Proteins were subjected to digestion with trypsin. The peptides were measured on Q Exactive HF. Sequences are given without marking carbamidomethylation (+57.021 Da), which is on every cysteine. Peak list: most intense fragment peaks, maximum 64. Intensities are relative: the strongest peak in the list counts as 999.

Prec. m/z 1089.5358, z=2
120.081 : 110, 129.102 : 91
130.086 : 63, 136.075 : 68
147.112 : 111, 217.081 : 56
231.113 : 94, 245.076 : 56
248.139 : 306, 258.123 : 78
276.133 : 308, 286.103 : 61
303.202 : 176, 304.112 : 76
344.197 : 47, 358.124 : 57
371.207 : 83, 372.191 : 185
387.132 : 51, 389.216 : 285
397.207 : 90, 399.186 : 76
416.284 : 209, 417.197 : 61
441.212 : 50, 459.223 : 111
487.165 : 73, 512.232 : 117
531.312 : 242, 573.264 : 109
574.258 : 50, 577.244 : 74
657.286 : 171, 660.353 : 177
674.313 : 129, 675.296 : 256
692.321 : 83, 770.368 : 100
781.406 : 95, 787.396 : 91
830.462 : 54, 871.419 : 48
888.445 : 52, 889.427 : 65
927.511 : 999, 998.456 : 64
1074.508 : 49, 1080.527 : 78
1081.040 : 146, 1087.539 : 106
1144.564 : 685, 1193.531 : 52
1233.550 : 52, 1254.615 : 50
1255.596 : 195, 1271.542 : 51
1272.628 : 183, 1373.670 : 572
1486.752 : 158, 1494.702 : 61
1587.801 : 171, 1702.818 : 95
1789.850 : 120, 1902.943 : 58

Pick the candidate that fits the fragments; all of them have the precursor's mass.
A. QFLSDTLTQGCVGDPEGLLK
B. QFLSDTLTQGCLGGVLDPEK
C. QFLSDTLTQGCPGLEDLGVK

Answer: C
The number of matched b and y ions is 14 for A, 14 for B and 19 for C.

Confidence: near certain, 99%
Fragment ions: 120.081 is Imm-F | 129.102 is y1-H2O | 130.086 is y1-NH3 | 147.112 is y1 | 217.081 is int(DT) | 245.076 is int(ED) | 248.139 is a2 | 258.123 is b2-H2O | 276.133 is b2 | 286.103 is int(SDT-H2O) | 303.202 is y3 | 304.112 is int(SDT) | 371.207 is b3-H2O | 372.191 is b3-NH3 | 389.216 is b3 | 397.207 is int(PGLE) | 416.284 is y4 | 417.197 is int(LSDT) | 459.223 is b4-NH3 | 512.232 is int(PGLED) | 531.312 is y5 | 573.264 is b5-H2O | 660.353 is y6 | 674.313 is b6-H2O | 675.296 is b6-NH3 | 692.321 is b6 | 787.396 is b7-H2O | 830.462 is y8 | 888.445 is b8-H2O | 889.427 is b8-NH3 | 927.511 is y9 | 1074.508 is b10-NH3 | 1080.527 is prec-H2O++ | 1087.539 is y10 | 1144.564 is y11 | 1233.550 is b11-H2O | 1254.615 is y12-H2O | 1255.596 is y12-NH3 | 1272.628 is y12 | 1373.670 is y13 | 1486.752 is y14 | 1587.801 is y15 | 1702.818 is y16 | 1789.850 is y17 | 1902.943 is y18